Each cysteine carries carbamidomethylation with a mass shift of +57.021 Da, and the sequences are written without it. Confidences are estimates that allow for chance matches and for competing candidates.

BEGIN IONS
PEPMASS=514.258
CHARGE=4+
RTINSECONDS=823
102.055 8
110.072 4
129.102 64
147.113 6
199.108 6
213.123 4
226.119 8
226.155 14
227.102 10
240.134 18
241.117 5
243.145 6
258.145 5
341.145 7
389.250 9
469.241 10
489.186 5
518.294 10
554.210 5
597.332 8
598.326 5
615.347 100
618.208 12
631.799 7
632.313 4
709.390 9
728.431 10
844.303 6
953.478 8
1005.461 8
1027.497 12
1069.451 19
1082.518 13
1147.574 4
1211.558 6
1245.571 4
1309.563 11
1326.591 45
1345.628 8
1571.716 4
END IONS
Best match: KEPKPEPM[Oxidation]EEDLPENKK (very strong)
Matched intensity: 82%
Bonds covered: 11 of 16
Species: Mus musculus
Neutral mass: 2053.003 Da
Order not shown by the fragments: K1-E2, P3-K4, P5-E6, P7-M8, N15-K16
Marked peaks: 102.055 immonium E | 129.102 y1-H2O | 147.113 y1 | 199.108 EP-CO internal | 226.155 PK internal | 227.102 EP internal | 240.134 b2-H2O | 241.117 b2-NH3 | 243.145 NK internal | 258.145 b2 | 341.145 PEN internal | 389.250 y3 | 469.241 PENK internal | 518.294 y4 | 597.332 y5-H2O | 598.326 y5-NH3 | 615.347 y5 | 618.208 PM[Oxidation]EED internal | 709.390 b6 | 728.431 y6 | 953.478 b8 | 1082.518 b9 | 1211.558 b10 | 1309.563 b11-NH3 | 1326.591 b11 | 1345.628 y11 | 1571.716 y13

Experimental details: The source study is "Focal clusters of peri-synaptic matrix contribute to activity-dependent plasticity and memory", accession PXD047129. Sample from Mus musculus. The proteins underwent trypsin digestion. Acquisition was done on Q Exactive HF.